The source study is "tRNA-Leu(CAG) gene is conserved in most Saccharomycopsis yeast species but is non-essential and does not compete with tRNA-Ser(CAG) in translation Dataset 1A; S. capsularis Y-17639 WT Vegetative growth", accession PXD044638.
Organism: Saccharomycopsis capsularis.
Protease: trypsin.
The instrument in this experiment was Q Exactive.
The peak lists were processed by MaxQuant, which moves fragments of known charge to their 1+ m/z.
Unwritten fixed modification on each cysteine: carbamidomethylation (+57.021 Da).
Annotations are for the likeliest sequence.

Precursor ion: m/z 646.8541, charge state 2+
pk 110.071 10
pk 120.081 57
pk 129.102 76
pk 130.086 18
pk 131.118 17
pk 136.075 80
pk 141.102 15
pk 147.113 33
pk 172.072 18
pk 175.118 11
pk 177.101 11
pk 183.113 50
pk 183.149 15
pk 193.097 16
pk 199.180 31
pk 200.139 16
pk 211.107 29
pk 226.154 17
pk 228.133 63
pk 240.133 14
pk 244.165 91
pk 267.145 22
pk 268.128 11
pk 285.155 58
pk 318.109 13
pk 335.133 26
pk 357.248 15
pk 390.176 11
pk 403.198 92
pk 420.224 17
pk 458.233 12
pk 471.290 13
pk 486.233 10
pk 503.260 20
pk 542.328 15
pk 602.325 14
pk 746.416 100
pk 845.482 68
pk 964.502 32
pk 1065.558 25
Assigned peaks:
y1 147.113
y2 244.165
y3 357.248
y4 471.290
y5 542.328
y7 746.416
y8 845.482
b2 228.133
b3 285.155
y1-18 129.102
y1-17 130.086
y2-18 226.154
b2-17 211.107
b3-18 267.145
b3-17 268.128
a2 200.139
NG internal 172.072
NGY internal 335.133
GFAN internal 390.176
immonium F 120.081
immonium Y 136.075
Best match: LNGYVGFANLPK
Estimated probability: 0.99
Modified residues: none | Protein match: Septin (DASC09_051710, A0AAV5QTF7) | Observed mass: 1291.694 Da | Residues the ladder does not order: L1-N2, G6-F7